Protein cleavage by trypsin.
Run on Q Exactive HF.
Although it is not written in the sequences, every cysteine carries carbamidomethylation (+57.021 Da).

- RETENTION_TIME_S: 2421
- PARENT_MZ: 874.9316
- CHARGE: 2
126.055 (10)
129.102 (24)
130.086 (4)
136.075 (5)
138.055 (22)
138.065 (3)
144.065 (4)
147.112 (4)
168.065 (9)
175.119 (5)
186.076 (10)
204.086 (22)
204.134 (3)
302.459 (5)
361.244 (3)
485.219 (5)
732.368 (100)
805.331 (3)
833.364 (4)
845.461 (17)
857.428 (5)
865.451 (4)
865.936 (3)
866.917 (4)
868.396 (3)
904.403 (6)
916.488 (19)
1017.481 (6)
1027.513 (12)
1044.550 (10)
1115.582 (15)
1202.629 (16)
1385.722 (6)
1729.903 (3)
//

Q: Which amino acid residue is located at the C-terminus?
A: Lysine (K).

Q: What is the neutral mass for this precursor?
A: 1747.849 Da, the result of (m/z minus 1.00728) times 2.

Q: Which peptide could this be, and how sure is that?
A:
#1 VGSSSESAQAIPNCITK | secure, 99%

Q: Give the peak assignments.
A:
ion	m/z
a2	129.10
y1-NH3	130.09
y1	147.11
y3	361.24
internal IPNC	485.22
y6	732.37
b9	833.36
y7	845.46
b10	904.40
y8	916.49
b11	1017.48
y9-NH3	1027.51
y9	1044.55
y10	1115.58
y11	1202.63

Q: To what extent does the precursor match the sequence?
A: Taking 874.9278 as the calculated m/z, the error equals +4.3 ppm.